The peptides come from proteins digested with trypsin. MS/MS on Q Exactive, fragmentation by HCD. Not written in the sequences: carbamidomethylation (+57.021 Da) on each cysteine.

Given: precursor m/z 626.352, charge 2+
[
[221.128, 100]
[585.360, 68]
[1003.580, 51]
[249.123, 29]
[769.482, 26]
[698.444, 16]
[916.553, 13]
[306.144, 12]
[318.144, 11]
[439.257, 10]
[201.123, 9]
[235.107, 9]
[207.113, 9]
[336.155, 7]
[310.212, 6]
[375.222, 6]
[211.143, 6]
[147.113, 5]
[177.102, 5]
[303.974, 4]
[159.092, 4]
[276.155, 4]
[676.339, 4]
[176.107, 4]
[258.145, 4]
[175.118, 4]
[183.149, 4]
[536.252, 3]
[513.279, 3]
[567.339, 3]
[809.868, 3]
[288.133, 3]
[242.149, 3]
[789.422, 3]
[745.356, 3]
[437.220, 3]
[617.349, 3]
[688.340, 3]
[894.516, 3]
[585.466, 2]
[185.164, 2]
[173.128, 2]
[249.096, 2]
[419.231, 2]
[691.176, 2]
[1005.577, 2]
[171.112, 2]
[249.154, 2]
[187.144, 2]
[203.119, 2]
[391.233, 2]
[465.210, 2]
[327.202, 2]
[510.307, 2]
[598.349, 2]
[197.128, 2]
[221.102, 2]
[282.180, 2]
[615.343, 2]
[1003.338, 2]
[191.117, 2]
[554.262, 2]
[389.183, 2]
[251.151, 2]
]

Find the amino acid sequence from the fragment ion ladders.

The precursor m/z of 626.352 at charge 2+ translates to a neutral mass of 1250.689 Da.

y series from the C-terminal end, starting value H2O + H+ (19.018):
y1 147.113: +128.095 = K
y2 276.155: +129.042 = E
y3 375.222: +99.067 = V
y5 585.360: +210.138 = maybe L/I + P; order not shown
y6 698.444: +113.084 = L/I
y7 769.482: +71.038 = A
y8 916.553: +147.071 = F
y9 1003.580: +87.027 = S
MH+ exceeds the last y ion by 248.12, corresponding to maybe F + T; order not shown

b ladder from the N-terminus, baseline proton = 1.007:
b2 249.123: +248.116 = maybe F + T; order not shown
b3 336.155: +87.032 = S
b5 554.262: +218.107 = maybe A + F; order not shown

Reading, N- to C-terminus: [248.116]SFAL[210.138]VEK (unresolved stretches are given as masses). Each L may be isoleucine.

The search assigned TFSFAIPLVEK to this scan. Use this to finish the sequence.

The gap of 248.116 is TF, calculated 248.116.
The gap of 210.138 is PL, calculated 210.137.
Its calculated mass is 1250.691 Da, and the precursor gives 1250.689.

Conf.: 0.99
Ion assignments: 221.128 = a2+, 585.360 = y5+, 1003.580 = y9+, 249.123 = b2+, 769.482 = y7+, 698.444 = y6+, 916.553 = y8+, 306.144 = int(SFA), 318.144 = b3-H2O+, 439.257 = int(PLVE), 235.107 = int(FS), 207.113 = int(FS-CO), 336.155 = b3+, 310.212 = int(PLV), 375.222 = y3+, 211.143 = int(IP), 147.113 = y1+, 276.155 = y2+, 258.145 = y2-H2O+, 183.149 = int(IP-CO), 536.252 = b5-H2O+, 288.133 = int(SFA-H2O), 617.349 = precursor-H2O++, 419.231 = int(SFAI), 465.210 = b4-H2O+, 282.180 = int(AIP), 554.262 = b5+